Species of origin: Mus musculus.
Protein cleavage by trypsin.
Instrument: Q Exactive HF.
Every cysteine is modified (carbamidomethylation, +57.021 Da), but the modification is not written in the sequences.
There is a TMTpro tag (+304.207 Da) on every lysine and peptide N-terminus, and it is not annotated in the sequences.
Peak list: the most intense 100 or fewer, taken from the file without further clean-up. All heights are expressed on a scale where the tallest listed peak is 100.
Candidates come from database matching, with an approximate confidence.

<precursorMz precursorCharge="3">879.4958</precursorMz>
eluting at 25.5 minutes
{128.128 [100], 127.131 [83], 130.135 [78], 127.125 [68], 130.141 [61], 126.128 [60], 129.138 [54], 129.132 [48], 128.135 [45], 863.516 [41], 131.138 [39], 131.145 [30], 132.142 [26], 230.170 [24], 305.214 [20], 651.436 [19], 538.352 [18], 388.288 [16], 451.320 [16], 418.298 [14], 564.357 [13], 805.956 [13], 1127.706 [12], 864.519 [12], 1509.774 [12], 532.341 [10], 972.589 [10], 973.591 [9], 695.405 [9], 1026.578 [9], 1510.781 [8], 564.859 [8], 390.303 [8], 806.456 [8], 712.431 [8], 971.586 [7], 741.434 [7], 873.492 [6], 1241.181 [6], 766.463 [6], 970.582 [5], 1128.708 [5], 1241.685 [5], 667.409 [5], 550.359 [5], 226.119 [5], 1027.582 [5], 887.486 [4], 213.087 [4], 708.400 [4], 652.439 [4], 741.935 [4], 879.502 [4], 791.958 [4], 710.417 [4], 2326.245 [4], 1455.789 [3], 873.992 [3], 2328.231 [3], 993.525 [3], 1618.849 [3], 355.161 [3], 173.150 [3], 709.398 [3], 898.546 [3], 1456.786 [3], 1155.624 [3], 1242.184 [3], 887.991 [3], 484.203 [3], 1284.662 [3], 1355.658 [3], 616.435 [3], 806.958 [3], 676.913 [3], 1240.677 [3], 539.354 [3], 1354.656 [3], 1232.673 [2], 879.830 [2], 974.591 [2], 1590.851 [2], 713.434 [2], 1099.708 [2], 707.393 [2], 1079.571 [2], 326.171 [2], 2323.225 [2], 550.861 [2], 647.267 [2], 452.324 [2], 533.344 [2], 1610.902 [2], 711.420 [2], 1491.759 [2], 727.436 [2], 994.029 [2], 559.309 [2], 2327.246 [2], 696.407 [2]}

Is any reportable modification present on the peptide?
Nope.

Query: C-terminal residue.
Lysine [K].

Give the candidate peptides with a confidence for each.
LNYKPQEEYPDLSK (very strong, 99%)

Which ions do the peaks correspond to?
| m/z | ion |
|---|---|
| 126.128 | reporter ion |
| 127.125 | reporter ion |
| 127.131 | reporter ion |
| 128.128 | reporter ion |
| 128.135 | reporter ion |
| 129.132 | reporter ion |
| 129.138 | reporter ion |
| 130.135 | reporter ion |
| 130.141 | reporter ion |
| 131.138 | reporter ion |
| 131.145 | reporter ion |
| 132.142 | reporter ion |
| 213.087 | internal-PD |
| 226.119 | internal-PQ |
| 305.214 | whole tag |
| 326.171 | internal-PDL |
| 355.161 | internal-PQE |
| 390.303 | a1 |
| 418.298 | b1 |
| 451.320 | y1 |
| 452.324 | y1 iso1 |
| 484.203 | internal-PQEE |
| 532.341 | b2 |
| 533.344 | b2 iso1 |
| 538.352 | y2 |
| 539.354 | y2 iso1 |
| 564.357 | b4++ |
| 564.859 | b4++ iso1 |
| 647.267 | internal-PQEEY |
| 651.436 | y3 |
| 652.439 | y3 iso1 |
| 667.409 | a3 |
| 676.913 | b6++ |
| 695.405 | b3 |
| 696.407 | b3 iso1 |
| 710.417 | internal-NYK |
| 711.420 | internal-NYK iso1 |
| 741.434 | b7++ |
| 741.935 | b7++ iso1 |
| 766.463 | y4 |
| 805.956 | b8++ |
| 806.456 | b8++ iso1 |
| 806.958 | b8++ iso2 |
| 863.516 | y5 |
| 864.519 | y5 iso1 |
| 873.492 | parent-H2O+++ |
| 879.502 | parent+++ |
| 879.830 | parent+++ iso1 |
| 887.486 | b9++ |
| 887.991 | b9++ iso1 |
| 993.525 | b11++ |
| 994.029 | b11++ iso1 |
| 1026.578 | y6 |
| 1027.582 | y6 iso1 |
| 1099.708 | a4 |
| 1127.706 | b4 |
| 1128.708 | b4 iso1 |
| 1155.624 | y7 |
| 1284.662 | y8 |
| 1491.759 | y10-H2O |
| 1509.774 | y10 |
| 1510.781 | y10 iso1 |
| 1610.902 | b8 |

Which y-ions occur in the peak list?
y1, y2, y3, y4, y5, y6, y7, y8 and y10.

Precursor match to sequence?
m/z calculated: 879.4966. Resulting error: -0.9 ppm.

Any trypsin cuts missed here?
No missed sites.